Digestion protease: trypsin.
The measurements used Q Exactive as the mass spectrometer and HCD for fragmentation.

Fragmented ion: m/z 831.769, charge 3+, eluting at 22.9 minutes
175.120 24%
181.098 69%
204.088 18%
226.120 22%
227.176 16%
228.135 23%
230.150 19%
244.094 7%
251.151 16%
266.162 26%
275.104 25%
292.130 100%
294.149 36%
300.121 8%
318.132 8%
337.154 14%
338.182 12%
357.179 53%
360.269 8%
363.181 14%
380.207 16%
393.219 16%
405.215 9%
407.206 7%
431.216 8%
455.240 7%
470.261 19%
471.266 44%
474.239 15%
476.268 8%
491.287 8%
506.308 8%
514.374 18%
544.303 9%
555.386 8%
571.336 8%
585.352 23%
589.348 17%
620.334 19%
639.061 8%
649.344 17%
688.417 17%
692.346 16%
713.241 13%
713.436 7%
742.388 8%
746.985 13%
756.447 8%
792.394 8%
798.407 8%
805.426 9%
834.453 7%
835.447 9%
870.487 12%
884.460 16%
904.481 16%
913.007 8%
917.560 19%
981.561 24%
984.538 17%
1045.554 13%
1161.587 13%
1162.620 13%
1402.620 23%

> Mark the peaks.
294.149 (y2 +M[Oxidation]K), 393.219 (y3 +V), 506.308 (y4 +L), 756.447 (y6 +HL), 981.561 (y8 +PQ), 491.287 (y8++), 292.130 (b2 +YQ), 405.215 (b3 +L), 742.388 (b6 +SIH), 870.487 (b7 +K), 984.538 (b8 +N), 230.150 (y2-CH4SO), 555.386 (y5-CH4SO), 917.560 (y8-CH4SO), 275.104 (b2-NH3), 474.239 (b4-H2O), 363.181 (b6-NH3++), 300.121 (TSE-H2O internal), 318.132 (TSE internal), 338.182 (SIH internal), 380.207 (HKN internal), 589.348 (PQHLL internal), 688.417 (PQHLLV internal)

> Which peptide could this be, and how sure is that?
1) YQLSIHKNPNTSEPQHLLVM[Oxidation]K (99%)

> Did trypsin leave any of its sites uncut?
1: after K7.

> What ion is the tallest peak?
m/z 292.130 is assigned as b2, that is, the first 2 residues (YQ), charge 1+.